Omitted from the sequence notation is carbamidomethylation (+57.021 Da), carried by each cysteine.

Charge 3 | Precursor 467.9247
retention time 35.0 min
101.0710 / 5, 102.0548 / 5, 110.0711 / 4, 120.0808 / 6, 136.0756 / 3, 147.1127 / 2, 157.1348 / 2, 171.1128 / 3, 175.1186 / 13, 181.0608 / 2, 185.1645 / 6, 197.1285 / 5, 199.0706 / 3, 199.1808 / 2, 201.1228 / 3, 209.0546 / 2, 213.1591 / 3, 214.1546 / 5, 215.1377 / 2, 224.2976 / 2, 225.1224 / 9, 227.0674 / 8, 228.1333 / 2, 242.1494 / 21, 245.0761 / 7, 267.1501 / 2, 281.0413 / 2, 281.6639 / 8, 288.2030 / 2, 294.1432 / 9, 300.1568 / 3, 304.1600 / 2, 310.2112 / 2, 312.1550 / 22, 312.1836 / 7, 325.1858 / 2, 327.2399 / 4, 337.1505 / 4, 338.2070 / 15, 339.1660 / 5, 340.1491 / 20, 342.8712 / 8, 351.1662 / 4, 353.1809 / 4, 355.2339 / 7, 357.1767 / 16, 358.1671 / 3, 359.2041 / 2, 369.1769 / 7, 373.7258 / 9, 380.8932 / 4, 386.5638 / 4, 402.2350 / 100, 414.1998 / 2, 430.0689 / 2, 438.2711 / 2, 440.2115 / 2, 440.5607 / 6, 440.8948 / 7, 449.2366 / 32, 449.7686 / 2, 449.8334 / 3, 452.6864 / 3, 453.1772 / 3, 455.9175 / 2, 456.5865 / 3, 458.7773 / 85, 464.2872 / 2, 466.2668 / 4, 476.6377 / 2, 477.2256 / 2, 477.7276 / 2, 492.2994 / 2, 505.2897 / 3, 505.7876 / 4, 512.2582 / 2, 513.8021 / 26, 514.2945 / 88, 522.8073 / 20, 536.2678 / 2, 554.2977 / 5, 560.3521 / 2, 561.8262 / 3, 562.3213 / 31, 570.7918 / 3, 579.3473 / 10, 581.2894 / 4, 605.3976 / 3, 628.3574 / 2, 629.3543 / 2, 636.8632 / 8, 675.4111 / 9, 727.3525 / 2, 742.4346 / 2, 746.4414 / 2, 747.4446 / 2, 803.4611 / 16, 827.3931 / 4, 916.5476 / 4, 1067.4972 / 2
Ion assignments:
m/z 402.2350: y7++
m/z 514.2945: y9-NH3++
m/z 458.7773: y8++
m/z 449.2366: y3
m/z 562.3213: y4
m/z 242.1494: int. LQ
m/z 522.8073: y9++
m/z 340.1491: b3-H2O
m/z 357.1767: int. DLQ
m/z 803.4611: y7
m/z 338.2070: y5++
m/z 175.1186: y1
m/z 579.3473: y10++
m/z 675.4111: y5
m/z 225.1224: y3++
m/z 373.7258: y6++
m/z 227.0674: b2-H2O
m/z 281.6639: y4++
m/z 636.8632: y11++
m/z 245.0761: b2
m/z 355.2339: int. LQL
m/z 102.0548: a1
m/z 214.1546: int. LQ-CO
m/z 101.0710: immonium Q
m/z 916.5476: y8
m/z 581.2894: b5-H2O
m/z 110.0711: immonium H
m/z 171.1128: int. LG
m/z 727.3525: b7
m/z 746.4414: y6
m/z 628.3574: y11-NH3++
Candidate sequences: {"EDLQLGAIIHHR": "99%"}
Modifications: none
Chemical formula: C61H100N20O18
Theoretical neutral mass: 1400.7524 Da
Bond coverage: 10 of 11

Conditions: Conditions of this sample: run type: standard. MS2 fragmentation method: HCD. These are synthetic peptides, not a digest.